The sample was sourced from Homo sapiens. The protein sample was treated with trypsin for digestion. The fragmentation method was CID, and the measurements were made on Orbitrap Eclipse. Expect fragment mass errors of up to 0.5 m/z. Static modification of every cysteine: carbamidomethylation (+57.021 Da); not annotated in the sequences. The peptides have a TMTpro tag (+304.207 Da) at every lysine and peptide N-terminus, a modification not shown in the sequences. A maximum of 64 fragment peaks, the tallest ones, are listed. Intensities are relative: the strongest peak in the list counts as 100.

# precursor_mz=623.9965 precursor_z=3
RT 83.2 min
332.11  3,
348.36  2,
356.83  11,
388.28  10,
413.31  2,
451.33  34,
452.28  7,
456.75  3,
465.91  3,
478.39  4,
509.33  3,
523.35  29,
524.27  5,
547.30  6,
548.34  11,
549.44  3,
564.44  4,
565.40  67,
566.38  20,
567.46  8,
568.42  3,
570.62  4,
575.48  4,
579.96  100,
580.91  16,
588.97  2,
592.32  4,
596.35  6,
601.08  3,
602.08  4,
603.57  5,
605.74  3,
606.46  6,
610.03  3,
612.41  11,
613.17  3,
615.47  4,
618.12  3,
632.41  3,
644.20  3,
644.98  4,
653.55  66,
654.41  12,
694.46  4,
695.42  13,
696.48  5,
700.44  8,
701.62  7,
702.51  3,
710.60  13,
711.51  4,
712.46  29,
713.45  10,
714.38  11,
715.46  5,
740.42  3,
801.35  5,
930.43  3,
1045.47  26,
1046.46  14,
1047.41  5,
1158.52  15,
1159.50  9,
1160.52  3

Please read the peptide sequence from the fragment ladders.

The precursor ion at m/z 623.9965 carries charge 3+, so its neutral mass is 1868.968 Da.

y series, reading in from the C-terminus, initial value water plus a proton (19.018):
y1 451.33: +432.31 = K(+304.21)
y2 565.40: +114.07 = N
y3 712.46: +147.06 = F
Difference between MH+ and the last y ion: 1157.51 = an unresolved gap

b ladder, starting at 1.007 for a proton, read from the N-terminus:
b 714.38: +713.37 = an unresolved gap
b 801.35: +86.97 = S
b 930.43: +129.08 = E
b 1045.47: +115.04 = D
b 1158.52: +113.05 = L/I
From the final b ion to the whole peptide (MH+ minus water): 693.44 = an unresolved gap

Result: [713.37]SEDLFNK, incomplete where a mass is shown. L = Leu or Ile.

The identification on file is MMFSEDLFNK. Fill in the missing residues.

(+304.21)-MMF accounts for the 713.37 gap (calc. 713.357).
Peptide mass: 1868.966 Da (calculated).

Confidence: near certain
Labelled peaks:
* 356.83 = y3(2+)
* 413.31 = y4(2+)
* 451.33 = y1
* 452.28 = y1 M+1
* 523.35 = b6(2+)
* 548.34 = y2-NH3
* 549.44 = y2-NH3 M+1
* 565.40 = y2
* 566.38 = y2 M+1
* 579.96 = b7(2+)
* 653.55 = b8(2+)
* 694.46 = y3-H2O
* 695.42 = y3-NH3
* 696.48 = y3-NH3 M+1
* 710.60 = b9(2+)
* 712.46 = y3
* 713.45 = y3 M+1
* 714.38 = b3
* 715.46 = b3 M+1
* 801.35 = b4
* 930.43 = b5
* 1045.47 = b6
* 1046.46 = b6 M+1
* 1158.52 = b7
* 1159.50 = b7 M+1